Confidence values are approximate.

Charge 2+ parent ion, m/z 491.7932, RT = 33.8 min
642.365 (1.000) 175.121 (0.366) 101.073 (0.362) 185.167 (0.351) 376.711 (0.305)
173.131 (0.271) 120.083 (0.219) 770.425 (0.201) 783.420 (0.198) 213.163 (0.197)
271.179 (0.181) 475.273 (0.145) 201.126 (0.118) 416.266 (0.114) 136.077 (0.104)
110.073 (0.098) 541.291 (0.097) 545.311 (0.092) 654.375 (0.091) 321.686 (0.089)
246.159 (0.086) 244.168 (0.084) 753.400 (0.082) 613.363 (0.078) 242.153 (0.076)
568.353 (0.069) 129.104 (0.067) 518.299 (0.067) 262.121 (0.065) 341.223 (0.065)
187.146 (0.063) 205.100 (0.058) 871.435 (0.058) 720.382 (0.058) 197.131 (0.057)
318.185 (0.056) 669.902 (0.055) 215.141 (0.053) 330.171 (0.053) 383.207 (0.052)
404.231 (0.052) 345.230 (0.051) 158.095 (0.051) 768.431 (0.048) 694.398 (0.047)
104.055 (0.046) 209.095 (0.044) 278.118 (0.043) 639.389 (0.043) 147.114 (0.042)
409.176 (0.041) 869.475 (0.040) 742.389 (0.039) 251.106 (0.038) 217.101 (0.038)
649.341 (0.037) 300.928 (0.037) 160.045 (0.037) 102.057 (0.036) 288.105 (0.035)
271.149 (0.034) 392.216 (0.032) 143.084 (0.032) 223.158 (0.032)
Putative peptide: VLQPEAVAR 99%
Molecular formula: C43H75N13O13
Calculated monoisotopic mass: 981.5607 Da
Neutral mass: 981.572 Da
Order not fixed by the main ion series: V1-L2
Peak annotations: 101.073 is Imm-Q; 102.057 is Imm-E; 158.095 is y_1-NH3+; 175.121 is y_1+; 185.167 is a_2+; 213.163 is b_2+; 242.153 is internal LQ; 246.159 is y_2+; 321.686 is y_6++; 341.223 is b_3+; 345.230 is y_3+; 376.711 is y_7-H2O++; 416.266 is y_4+; 545.311 is y_5+; 642.365 is y_6+; 753.400 is y_7-NH3+; 770.425 is y_7+

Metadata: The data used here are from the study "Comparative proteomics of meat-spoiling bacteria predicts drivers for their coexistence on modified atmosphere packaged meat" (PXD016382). Experimental condition: material: bacterial cells; medium: meat simulation medium; time: exponential growth phase. Cleavage enzyme: trypsin. Run on Q Exactive HF-X, fragmented with HCD.